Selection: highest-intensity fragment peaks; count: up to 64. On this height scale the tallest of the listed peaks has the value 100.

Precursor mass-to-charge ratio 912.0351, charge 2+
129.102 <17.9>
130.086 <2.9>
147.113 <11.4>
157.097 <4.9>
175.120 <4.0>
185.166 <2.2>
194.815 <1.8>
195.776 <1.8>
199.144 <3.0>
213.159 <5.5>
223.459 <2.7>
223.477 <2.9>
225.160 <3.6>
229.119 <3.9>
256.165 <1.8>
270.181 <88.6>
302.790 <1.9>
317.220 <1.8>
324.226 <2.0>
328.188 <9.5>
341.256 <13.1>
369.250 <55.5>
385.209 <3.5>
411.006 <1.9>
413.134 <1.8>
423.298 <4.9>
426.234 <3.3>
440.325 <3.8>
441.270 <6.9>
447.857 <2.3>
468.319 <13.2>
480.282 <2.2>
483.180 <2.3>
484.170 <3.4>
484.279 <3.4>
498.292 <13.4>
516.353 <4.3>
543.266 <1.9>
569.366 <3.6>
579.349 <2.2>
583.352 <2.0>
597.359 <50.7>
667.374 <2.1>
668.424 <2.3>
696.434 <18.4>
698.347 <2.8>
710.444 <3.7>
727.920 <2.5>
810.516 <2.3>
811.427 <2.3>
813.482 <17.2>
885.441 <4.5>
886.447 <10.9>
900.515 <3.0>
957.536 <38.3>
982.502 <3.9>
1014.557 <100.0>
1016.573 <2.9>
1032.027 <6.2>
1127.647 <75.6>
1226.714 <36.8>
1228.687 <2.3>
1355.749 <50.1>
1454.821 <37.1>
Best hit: GVLVVEVIGGSPAEKAGIK
Confidence in the match: very strong, 99%
Modifications: none | Elemental formula: C82H143N21O25 | Monoisotopic mass: 1822.0564 Da | Cleavages seen: 13 of 18 | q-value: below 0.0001 | Protein match: Putative 2-alkenal reductase (NVIE_011300, A0A060HP70) | Location: 313-331 | Species: Nitrososphaera viennensis | Precursor neutral mass: 1822.056 Da | Residues whose order the peaks leave open: G1-V2, P12-E14, K15-A16, G17-I18
Explained peaks:
129.102 <17.9> a2
130.086 <2.9> y1-NH3
147.113 <11.4> y1
157.097 <4.9> b2
175.120 <4.0> ?
185.166 <2.2> internal VL-CO
194.815 <1.8> ?
195.776 <1.8> ?
199.144 <3.0> internal VV
213.159 <5.5> internal VL
223.459 <2.7> ?
223.477 <2.9> ?
225.160 <3.6> ?
229.119 <3.9> internal VE
256.165 <1.8> ?
270.181 <88.6> b3
302.790 <1.9> ?
317.220 <1.8> y3
324.226 <2.0> ?
328.188 <9.5> internal VVE
341.256 <13.1> a4
369.250 <55.5> b4
385.209 <3.5> ?
411.006 <1.9> ?
413.134 <1.8> ?
423.298 <4.9> ?
426.234 <3.3> internal PAEK
440.325 <3.8> a5
441.270 <6.9> internal LVVE
447.857 <2.3> ?
468.319 <13.2> b5
480.282 <2.2> ?
483.180 <2.3> ?
484.170 <3.4> ?
484.279 <3.4> ?
498.292 <13.4> ?
516.353 <4.3> y5
543.266 <1.9> ?
569.366 <3.6> a6
579.349 <2.2> b6-H2O
583.352 <2.0> ?
597.359 <50.7> b6
667.374 <2.1> ?
668.424 <2.3> ?
696.434 <18.4> b7
698.347 <2.8> ?
710.444 <3.7> ?
727.920 <2.5> y15++
810.516 <2.3> ?
811.427 <2.3> ?
813.482 <17.2> y8
885.441 <4.5> ?
886.447 <10.9> ?
900.515 <3.0> y9
957.536 <38.3> y10
982.502 <3.9> ?
1014.557 <100.0> y11
1016.573 <2.9> ?
1032.027 <6.2> ?
1127.647 <75.6> y12
1226.714 <36.8> y13
1228.687 <2.3> ?
1355.749 <50.1> y14
1454.821 <37.1> y15

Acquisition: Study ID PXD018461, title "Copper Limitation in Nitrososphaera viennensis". Biological source: Nitrososphaera viennensis EN76. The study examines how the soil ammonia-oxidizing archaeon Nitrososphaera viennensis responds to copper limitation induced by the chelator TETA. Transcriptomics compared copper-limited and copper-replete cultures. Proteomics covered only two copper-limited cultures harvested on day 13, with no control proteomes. Protease for the digest: trypsin. Tandem mass spectra were obtained on Q Exactive Plus. Charge deconvolution was applied to those fragments whose charge was readable.